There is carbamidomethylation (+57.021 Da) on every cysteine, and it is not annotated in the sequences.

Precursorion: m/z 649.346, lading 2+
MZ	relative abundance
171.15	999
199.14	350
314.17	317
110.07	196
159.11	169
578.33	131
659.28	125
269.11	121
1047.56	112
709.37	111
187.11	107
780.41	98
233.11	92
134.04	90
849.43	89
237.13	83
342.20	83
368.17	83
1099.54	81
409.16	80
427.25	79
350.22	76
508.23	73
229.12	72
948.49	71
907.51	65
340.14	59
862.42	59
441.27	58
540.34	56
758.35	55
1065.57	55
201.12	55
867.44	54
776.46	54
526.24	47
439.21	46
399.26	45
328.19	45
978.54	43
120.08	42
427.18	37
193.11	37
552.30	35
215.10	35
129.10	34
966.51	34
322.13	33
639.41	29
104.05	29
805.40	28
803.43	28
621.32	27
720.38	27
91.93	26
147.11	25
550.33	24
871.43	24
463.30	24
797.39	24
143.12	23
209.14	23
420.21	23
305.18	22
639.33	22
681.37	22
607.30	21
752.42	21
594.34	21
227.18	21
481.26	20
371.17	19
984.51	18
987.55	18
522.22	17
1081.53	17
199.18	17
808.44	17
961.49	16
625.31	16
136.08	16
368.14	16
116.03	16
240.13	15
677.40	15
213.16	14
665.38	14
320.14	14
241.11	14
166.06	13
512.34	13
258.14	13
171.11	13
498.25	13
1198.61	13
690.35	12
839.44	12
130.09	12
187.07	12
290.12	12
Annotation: 171.15 is a2; 199.14 is b2; 314.17 is b3; 110.07 is imm(H); 159.11 is int SV-CO; 659.28 is y6; 269.11 is int HM; 1047.56 is b10-H2O; 187.11 is int SV; 233.11 is y2; 134.04 is y1; 237.13 is int VH; 342.20 is int DLI; 368.17 is int VHM; 1099.54 is y10; 427.25 is b4; 350.22 is int IVH; 229.12 is int DL; 907.51 is b8; 340.14 is int HMA; 441.27 is int VDLI; 540.34 is b5; 758.35 is y7; 1065.57 is b10; 201.12 is int DL-CO; 776.46 is b7; 439.21 is int VHMA; 399.26 is a4; 328.19 is int VDL; 978.54 is b9; 427.18 is int HMAS; 215.10 is y2-H2O; 966.51 is y9-H2O; 639.41 is b6; 104.05 is imm(M); 871.43 is y8; 463.30 is int LIVH; 209.14 is int VH-CO; 227.18 is int LI; 481.26 is int IVHM; 984.51 is y9; 522.22 is y5; 1081.53 is y10-H2O; 199.18 is int LI-CO; 116.03 is y1-H2O; 240.13 is int ASV-H2O; 213.16 is int IV; 320.14 is y3; 241.11 is int HM-CO; 512.34 is a5; 258.14 is int ASV; 1198.61 is y11; 290.12 is int MAS
Sequence: VVDLIVHMASVD (99%)
Chemical formula: C57H96N14O18S; Calculated monoisotopic mass: 1296.6748 Da; Observed mass: 1296.677 Da

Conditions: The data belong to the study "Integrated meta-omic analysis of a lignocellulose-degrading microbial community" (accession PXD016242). A cellulose-degrading, methane-producing microbial consortium (SEM1b) enriched from a biogas reactor was grown on spruce cellulose and sampled over its life cycle at eight time points in triplicate flasks. Metaproteomics, with metatranscriptomics and metabolomics, was used to estimate absolute protein and RNA levels and protein-to-RNA ratios per population over time. Experimental condition: organism: SEM1b microbial consortium (Ruminiclostridium thermocellum, Coprothermobacter proteolyticus, Methanothermobacter thermautotrophicus and others); material: cells from culture; medium: spruce cellulose medium; time: 13 h. Proteins were cut into peptides with trypsin. Setup: Q Exactive, HCD.